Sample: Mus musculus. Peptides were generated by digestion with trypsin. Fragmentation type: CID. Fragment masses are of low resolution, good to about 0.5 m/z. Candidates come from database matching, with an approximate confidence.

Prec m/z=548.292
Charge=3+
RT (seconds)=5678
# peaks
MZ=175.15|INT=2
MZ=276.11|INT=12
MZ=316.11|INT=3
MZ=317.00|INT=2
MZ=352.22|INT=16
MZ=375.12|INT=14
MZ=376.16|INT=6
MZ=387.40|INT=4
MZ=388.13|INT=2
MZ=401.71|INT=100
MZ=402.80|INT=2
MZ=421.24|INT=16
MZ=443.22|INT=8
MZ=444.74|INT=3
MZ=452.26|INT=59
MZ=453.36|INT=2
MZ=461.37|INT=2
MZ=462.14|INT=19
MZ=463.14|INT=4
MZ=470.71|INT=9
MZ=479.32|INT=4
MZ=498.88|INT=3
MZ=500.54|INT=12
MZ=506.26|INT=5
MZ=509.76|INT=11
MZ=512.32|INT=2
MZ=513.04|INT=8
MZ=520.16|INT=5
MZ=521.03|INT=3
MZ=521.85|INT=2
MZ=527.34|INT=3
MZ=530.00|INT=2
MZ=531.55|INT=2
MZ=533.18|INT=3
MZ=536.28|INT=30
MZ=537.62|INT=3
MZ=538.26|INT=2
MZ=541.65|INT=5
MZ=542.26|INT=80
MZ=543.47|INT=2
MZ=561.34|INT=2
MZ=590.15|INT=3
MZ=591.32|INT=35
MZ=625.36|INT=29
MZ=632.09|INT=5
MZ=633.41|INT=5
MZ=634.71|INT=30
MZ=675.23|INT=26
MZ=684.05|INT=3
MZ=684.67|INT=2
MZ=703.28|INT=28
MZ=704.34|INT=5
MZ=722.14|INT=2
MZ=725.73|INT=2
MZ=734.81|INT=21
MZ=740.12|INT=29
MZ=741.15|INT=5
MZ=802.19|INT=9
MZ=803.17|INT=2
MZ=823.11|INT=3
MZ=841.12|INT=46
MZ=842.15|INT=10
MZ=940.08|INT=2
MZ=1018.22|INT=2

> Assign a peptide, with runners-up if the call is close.
[+229.1629]-SPFAAVTDYSVTR
Confidence in the match: high, 99%

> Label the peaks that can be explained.
401.71 [b6 2+], 452.26 [b7 2+], 841.12 [y7], 591.32 [b9 2+], 634.71 [b10 2+], 740.12 [y6], 625.36 [y5], 703.28 [b5], 675.23 [b11-H2O 2+ or a5], 734.81 [b12 2+], 462.14 [y4], 352.22 [b5 2+], 421.24 [y7 2+], 375.12 [y3], 500.54 [b8-H2O 2+], 276.11 [y2], 509.76 [b8 2+], 842.15 [y7 isotope], 470.71 [y8 2+], 802.19 [b6], 443.22 [b7-H2O 2+], 632.09 [b4], 541.65 [y10 2+], 704.34 [b5 isotope], 506.26 [y9 2+], 741.15 [y6 isotope], 463.14 [y4 isotope], 803.17 [b6 isotope]

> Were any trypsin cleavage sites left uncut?
No, none.

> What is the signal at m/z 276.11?
m/z 276.11 is labelled y2, which refers to the last 2 residues (TR), charge 1+.